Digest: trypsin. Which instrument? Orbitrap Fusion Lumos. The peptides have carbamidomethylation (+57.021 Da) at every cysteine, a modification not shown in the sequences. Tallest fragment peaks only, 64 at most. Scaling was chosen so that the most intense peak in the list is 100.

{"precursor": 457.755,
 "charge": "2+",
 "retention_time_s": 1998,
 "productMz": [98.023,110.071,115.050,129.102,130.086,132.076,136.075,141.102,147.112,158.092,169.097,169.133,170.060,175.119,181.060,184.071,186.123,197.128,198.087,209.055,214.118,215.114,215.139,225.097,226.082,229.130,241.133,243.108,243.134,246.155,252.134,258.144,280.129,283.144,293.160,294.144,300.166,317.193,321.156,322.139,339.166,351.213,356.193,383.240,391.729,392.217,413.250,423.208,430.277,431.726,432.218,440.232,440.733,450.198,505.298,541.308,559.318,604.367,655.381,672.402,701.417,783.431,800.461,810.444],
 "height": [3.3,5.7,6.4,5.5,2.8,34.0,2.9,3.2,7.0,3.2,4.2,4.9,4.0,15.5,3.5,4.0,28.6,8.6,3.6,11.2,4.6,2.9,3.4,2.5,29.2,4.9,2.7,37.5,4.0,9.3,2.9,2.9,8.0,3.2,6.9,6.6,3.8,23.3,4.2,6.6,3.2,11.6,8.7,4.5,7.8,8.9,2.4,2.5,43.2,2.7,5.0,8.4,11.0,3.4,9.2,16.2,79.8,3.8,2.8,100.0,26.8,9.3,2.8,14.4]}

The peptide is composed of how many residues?
It has 8 residues.

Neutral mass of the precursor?
913.495 Da; that is (m/z − 1.00728) times 2.

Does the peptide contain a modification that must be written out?
Nope.

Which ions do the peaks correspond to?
{"175.119": "y1", "246.155": "y2", "317.193": "y3", "430.277": "y4", "559.318": "y5", "672.402": "y6", "800.461": "y7", "243.108": "b2", "356.193": "b3", "158.092": "y1-NH3", "229.130": "y2-NH3", "300.166": "y3-NH3", "413.250": "y4-NH3", "541.308": "y5-H2O", "655.381": "y6-NH3", "783.431": "y7-NH3", "391.729": "y7-H2O 2+", "392.217": "y7-NH3 2+", "225.097": "b2-H2O", "226.082": "b2-NH3", "339.166": "b3-NH3", "215.114": "a2", "215.139": "int. LE-CO", "243.134": "int. LE"}

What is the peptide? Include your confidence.
NQLELAAR
Chance of being right: 0.99

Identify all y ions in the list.
y1, y2, y3, y4, y5, y6 and y7.